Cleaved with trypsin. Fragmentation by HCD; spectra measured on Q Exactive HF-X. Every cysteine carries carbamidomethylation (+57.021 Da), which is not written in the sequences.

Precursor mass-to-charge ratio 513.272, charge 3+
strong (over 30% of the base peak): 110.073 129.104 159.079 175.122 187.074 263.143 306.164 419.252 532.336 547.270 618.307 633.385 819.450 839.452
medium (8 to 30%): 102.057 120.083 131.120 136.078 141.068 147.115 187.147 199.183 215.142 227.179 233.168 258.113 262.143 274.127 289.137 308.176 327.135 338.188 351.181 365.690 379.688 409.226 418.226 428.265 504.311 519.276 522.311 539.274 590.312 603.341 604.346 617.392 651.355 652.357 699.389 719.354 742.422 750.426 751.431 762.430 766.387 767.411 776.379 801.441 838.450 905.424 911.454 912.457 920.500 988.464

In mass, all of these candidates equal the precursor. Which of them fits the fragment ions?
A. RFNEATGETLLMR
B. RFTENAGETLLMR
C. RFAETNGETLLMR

A; RFNEATGETLLMR. b and y ions with a match: 14 for A, 10 for B and 10 for C.

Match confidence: high
Fragment annotation:
* 175.122 = y1
* 306.164 = y2
* 419.252 = y3
* 532.336 = y4
* 633.385 = y5
* 762.430 = y6
* 819.450 = y7
* 920.500 = y8
* 418.226 = b3
* 547.270 = b4
* 618.307 = b5
* 719.354 = b6
* 776.379 = b7
* 905.424 = b8
* 289.137 = y2-NH3
* 801.441 = y7-H2O
* 351.181 = b6-H2O++
* 379.688 = b7-H2O++
* 988.464 = b9-H2O
* 519.276 = a4
* 590.312 = a5
* 102.057 = immonium E
* 120.083 = immonium F